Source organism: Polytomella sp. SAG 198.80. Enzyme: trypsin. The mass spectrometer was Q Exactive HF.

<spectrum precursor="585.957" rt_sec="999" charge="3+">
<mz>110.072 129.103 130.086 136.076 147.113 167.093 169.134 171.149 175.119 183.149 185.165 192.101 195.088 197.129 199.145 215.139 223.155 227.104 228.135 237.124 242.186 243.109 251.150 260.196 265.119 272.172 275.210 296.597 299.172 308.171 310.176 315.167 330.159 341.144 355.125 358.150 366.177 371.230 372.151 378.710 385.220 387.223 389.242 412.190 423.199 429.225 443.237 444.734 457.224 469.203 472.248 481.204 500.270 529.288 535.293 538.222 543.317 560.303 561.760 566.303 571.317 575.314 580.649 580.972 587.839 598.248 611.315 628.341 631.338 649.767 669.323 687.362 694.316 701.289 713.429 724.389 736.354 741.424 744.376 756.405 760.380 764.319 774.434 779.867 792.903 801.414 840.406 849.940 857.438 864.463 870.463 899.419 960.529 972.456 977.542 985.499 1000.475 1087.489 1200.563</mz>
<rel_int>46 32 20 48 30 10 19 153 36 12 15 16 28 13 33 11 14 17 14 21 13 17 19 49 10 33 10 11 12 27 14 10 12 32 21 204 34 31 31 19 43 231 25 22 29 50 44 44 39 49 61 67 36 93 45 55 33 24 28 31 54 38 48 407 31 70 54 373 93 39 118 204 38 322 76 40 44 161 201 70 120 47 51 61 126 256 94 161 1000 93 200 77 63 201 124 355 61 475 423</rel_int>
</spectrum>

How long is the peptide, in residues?
The peptide has 15 residues.

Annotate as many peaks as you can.
147.113 [y1 +K], 260.196 [y2 +L], 389.242 [y3 +E], 631.338 [y5 +NQ], 760.380 [y6 +E], 857.438 [y7 +P], 429.225 [y7 2+], 972.456 [y8 +D], 1087.489 [y9 +D], 1200.563 [y10 +L], 669.323 [y11 2+ +H], 199.145 [b2 +VV], 899.419 [b8], 129.103 [y1-H2O], 130.086 [y1-NH3], 242.186 [y2-H2O], 371.230 [y3-H2O], 500.270 [y4-NH3], 840.406 [y7-NH3], 171.149 [a2], 308.171 [int GHL], 341.144 [int PEN], 358.150 [int YGH], 366.177 [int HLD], 372.151 [int ENQ], 423.199 [int GHLD], 469.203 [int PENQ], 481.204 [int HLDD], 598.248 [int PENQE], 110.072 [imm. H], 136.076 [imm. Y]

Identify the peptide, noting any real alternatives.
VVYGHLDDPENQELK
Match probability: 99%

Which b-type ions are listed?
b2 and b8.

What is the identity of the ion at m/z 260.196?
Assignment for m/z 260.196: y2, i.e. the last 2 residues (LK), charge 1+.

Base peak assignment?
The peak at m/z 857.438 is the ion y7, which here means the last 7 residues (PENQELK), charge 1+.

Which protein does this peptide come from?
Aconitase/3-isopropylmalate dehydratase large subunit alpha/beta/alpha domain-containing protein (PPAR00522_LOCUS18566, A0A7S0YM73, Polytomella parva), residues 72 to 86; the same sequence is also encoded elsewhere (other genes: 1).